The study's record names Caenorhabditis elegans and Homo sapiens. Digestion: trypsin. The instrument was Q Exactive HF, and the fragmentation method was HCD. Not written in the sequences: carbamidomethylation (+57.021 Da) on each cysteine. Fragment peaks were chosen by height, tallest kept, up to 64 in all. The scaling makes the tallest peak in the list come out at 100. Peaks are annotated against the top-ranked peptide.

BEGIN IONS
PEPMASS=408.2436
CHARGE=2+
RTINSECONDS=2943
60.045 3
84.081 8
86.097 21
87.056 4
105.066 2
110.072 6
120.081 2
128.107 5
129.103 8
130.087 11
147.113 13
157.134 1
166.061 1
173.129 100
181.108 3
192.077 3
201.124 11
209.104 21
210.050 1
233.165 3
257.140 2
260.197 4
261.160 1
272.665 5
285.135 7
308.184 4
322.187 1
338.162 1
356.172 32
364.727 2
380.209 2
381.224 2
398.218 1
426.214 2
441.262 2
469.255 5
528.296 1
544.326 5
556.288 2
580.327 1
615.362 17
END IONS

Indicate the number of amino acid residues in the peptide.
Number of residues: 7.

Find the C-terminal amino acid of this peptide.
Lysine (K).

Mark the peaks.
60.045: a1 | 84.081: imm. K-NH3 | 86.097: imm. L/I | 110.072: imm. H | 120.081: imm. F | 129.103: y1-H2O | 130.087: y1-NH3 | 147.113: y1 | 173.129: a2 | 181.108: int AH-CO | 201.124: b2 | 209.104: int AH | 233.165: int FL-CO | 257.140: int HF-CO | 260.197: y2 | 261.160: int FL | 272.665: y4 2+ | 285.135: int HF | 308.184: y5 2+ | 322.187: int IAH | 356.172: int AHF | 364.727: y6 2+ | 398.218: int HFL | 469.255: int IAHF | 528.296: a5 | 544.326: y4 | 556.288: b5 | 615.362: y5

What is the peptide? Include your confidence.
1) SIAHFLK | 95%

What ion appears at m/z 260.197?
The ion at m/z 260.197 is y2, corresponding to the last 2 residues (LK), charge 1+.

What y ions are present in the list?
y1, y2, y4, y5 and y6.